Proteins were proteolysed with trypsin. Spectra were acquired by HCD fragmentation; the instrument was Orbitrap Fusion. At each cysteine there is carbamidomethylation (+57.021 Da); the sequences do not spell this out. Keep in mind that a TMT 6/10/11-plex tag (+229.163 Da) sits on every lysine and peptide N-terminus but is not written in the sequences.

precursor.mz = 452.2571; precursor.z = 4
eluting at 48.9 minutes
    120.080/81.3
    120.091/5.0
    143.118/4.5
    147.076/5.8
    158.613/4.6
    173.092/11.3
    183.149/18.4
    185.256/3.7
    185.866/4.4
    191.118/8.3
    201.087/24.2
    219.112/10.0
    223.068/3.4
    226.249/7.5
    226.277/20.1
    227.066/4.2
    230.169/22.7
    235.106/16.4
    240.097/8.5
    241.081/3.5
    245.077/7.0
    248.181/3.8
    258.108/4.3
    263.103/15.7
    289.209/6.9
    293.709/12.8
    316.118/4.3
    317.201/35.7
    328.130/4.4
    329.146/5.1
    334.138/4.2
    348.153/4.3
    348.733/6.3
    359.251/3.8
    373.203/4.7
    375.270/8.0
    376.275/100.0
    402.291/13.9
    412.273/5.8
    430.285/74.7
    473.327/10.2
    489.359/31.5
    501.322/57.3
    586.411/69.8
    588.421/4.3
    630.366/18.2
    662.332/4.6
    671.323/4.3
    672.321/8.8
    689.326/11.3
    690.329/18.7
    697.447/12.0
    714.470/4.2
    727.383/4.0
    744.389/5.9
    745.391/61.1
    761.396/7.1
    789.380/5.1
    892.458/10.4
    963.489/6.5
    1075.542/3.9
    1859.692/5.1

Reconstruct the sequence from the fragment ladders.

Precursor m/z = 452.2571, charge = 4+, neutral mass = 1804.999 Da.

Beginning at water plus a proton (19.018), read the y ions from the C-terminus:
y1 376.275: +357.257 = K(+229.16)
y2 489.359: +113.084 = L/I
y3 586.411: +97.052 = P
y4 714.470: +128.059 = Q
Mass difference, last y ion to MH+: 1091.54 = a stretch of undetermined residues

Reading from the N-terminal end, the b series starts at a proton (1.007):
b1 317.201: +316.194 = S with the terminal +229.16
b2 430.285: +113.084 = L/I
b3 501.322: +71.037 = A
b4 630.366: +129.044 = E
b5 745.391: +115.025 = D
b6 892.458: +147.067 = F
b7 963.489: +71.031 = A

Joining the ladders at b 963.489 and y 714.470: 129.05 = E

It matches SLAEDFAEQPIK, which is 1804.998 Da by calculation. These steps cannot tell L from I.

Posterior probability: 99%
Peak labels: 120.080 -> imm F | 173.092 -> internal-AE-CO | 191.118 -> internal-FA-CO | 201.087 -> internal-AE | 219.112 -> internal-FA | 227.066 -> internal-ED-H2O | 230.169 -> whole tag | 235.106 -> internal-DF-CO | 240.097 -> internal-EQ-H2O | 245.077 -> internal-ED | 258.108 -> internal-EQ | 263.103 -> internal-DF | 289.209 -> a1 | 293.709 -> y3 2+ | 317.201 -> b1 | 329.146 -> internal-AEQ | 334.138 -> internal-DFA | 348.153 -> internal-FAE | 359.251 -> y1-NH3 | 376.275 -> y1 | 402.291 -> a2 | 412.273 -> b2-H2O | 430.285 -> b2 | 473.327 -> a3 | 489.359 -> y2 | 501.322 -> b3 | 586.411 -> y3 | 630.366 -> b4 | 697.447 -> y4-NH3 | 714.470 -> y4 | 727.383 -> b5-H2O | 745.391 -> b5 | 892.458 -> b6 | 963.489 -> b7